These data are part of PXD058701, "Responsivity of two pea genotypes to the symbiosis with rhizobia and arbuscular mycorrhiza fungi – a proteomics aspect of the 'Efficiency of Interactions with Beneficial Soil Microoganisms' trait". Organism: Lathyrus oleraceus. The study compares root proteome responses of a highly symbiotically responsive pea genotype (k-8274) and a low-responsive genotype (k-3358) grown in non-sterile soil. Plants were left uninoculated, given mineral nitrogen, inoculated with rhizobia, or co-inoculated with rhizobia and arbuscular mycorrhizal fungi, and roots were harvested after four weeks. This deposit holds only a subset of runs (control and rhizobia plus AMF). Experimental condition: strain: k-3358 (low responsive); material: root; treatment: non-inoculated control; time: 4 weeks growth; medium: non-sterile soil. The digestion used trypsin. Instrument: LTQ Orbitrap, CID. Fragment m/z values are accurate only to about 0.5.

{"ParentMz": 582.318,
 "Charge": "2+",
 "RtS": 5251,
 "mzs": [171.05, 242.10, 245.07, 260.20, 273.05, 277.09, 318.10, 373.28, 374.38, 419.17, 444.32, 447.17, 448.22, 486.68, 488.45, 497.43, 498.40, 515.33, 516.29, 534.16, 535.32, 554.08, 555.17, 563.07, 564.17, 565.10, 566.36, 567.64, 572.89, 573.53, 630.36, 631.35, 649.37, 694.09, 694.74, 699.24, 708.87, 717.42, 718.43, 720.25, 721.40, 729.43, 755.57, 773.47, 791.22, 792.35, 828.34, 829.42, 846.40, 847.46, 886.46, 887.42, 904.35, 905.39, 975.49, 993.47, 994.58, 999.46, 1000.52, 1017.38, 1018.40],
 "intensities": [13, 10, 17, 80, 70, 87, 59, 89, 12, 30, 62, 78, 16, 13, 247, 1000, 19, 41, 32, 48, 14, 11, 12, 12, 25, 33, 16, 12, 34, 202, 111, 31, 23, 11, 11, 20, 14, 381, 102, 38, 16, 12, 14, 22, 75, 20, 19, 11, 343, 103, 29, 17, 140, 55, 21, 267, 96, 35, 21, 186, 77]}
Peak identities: 260.20 = y2+ +LK, 373.28 = y3+ +L, 444.32 = y4+ +A, 515.33 = y5+ +A, 630.36 = y6+ +D, 717.42 = y7+ +S, 846.40 = y8+ +E, 993.47 = y9+ +F, 497.43 = y9++, 318.10 = b3+ +GLF, 447.17 = b4+ +E, 534.16 = b5+ +S, 649.37 = b6+ +D, 720.25 = b7+ +A, 791.22 = b8+ +A, 904.35 = b9+ +L, 1017.38 = b10+ +L, 975.49 = y9-H2O+, 488.45 = y9-H2O++, 886.46 = b9-H2O+, 999.46 = b10-H2O+, 419.17 = a4+, 573.53 = parent-H2O++, 374.38 = y3+ isotope, 448.22 = b4+ isotope, 535.32 = b5+ isotope, 718.43 = y7+ isotope, 721.40 = b7+ isotope, 792.35 = b8+ isotope, 847.46 = y8+ isotope, 887.42 = b9-H2O+ isotope, 905.39 = b9+ isotope, 994.58 = y9+ isotope, 1000.52 = b10-H2O+ isotope, 1018.40 = b10+ isotope
Suggested sequence: GLFESDAALLK 99%
Modified residues: none; Theoretical neutral mass: 1162.6234 Da; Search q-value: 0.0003; Measured neutral mass: 1162.621 Da; Order taken from the database: G1-L2